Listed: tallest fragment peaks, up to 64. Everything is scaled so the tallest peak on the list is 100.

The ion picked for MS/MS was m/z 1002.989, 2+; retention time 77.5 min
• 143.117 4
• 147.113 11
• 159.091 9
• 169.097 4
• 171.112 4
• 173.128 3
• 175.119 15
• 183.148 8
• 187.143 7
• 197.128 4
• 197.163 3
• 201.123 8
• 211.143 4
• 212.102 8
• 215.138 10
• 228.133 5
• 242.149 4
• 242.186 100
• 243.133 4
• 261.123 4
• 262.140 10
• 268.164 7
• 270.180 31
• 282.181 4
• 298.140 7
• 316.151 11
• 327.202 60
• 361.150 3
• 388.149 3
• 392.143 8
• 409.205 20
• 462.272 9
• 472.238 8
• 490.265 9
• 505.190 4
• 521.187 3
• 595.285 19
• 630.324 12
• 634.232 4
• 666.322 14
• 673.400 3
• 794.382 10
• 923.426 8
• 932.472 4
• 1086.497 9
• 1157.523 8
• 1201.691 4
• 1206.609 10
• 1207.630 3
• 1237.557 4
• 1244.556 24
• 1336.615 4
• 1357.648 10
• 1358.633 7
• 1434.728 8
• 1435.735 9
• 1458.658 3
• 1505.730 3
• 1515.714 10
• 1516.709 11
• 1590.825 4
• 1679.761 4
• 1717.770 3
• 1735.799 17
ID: (cam)-VLGYGTLSAYEQAWFDK (confidence 70%)
Observed mass: 2003.963 Da
Labelled peaks:
• 143.117 4 int. LG-CO
• 147.113 11 y1
• 159.091 9 W immonium
• 169.097 4 ?
• 171.112 4 int. LG
• 173.128 3 int. LS-CO
• 175.119 15 ?
• 183.148 8 ?
• 187.143 7 int. TL-CO
• 197.128 4 int. TL-H2O
• 197.163 3 ?
• 201.123 8 int. LS
• 211.143 4 ?
• 212.102 8 ?
• 215.138 10 int. TL
• 228.133 5 ?
• 242.149 4 ?
• 242.186 100 a2
• 243.133 4 ?
• 261.123 4 ?
• 262.140 10 y2
• 268.164 7 ?
• 270.180 31 b2
• 282.181 4 ?
• 298.140 7 ?
• 316.151 11 ?
• 327.202 60 b3
• 361.150 3 ?
• 388.149 3 ?
• 392.143 8 ?
• 409.205 20 y3
• 462.272 9 a4
• 472.238 8 ?
• 490.265 9 b4
• 505.190 4 ?
• 521.187 3 ?
• 595.285 19 y4
• 630.324 12 b6-H2O
• 634.232 4 ?
• 666.322 14 y5
• 673.400 3 ?
• 794.382 10 y6
• 923.426 8 y7
• 932.472 4 ?
• 1086.497 9 y8
• 1157.523 8 y9
• 1201.691 4 ?
• 1206.609 10 ?
• 1207.630 3 ?
• 1237.557 4 ?
• 1244.556 24 y10
• 1336.615 4 ?
• 1357.648 10 y11
• 1358.633 7 ?
• 1434.728 8 ?
• 1435.735 9 ?
• 1458.658 3 ?
• 1505.730 3 ?
• 1515.714 10 y13
• 1516.709 11 y13 isotope
• 1590.825 4 ?
• 1679.761 4 ?
• 1717.770 3 y15-H2O
• 1735.799 17 y15

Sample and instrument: Source organism: Phaeodactylum tricornutum. Cells grown in Mf medium, then 3 days iron-deficient ± 1 µM Ga(III)-DFCH; sonication with digitonin, acetone precipitation, trypsin digestion, ZipTip desalting; nanoLC C18 50 cm, 2 h gradient, Q Exactive Plus, HCD Top20 DDA. The sample: material: cells. Protease used: trypsin. Which instrument? Q Exactive Plus.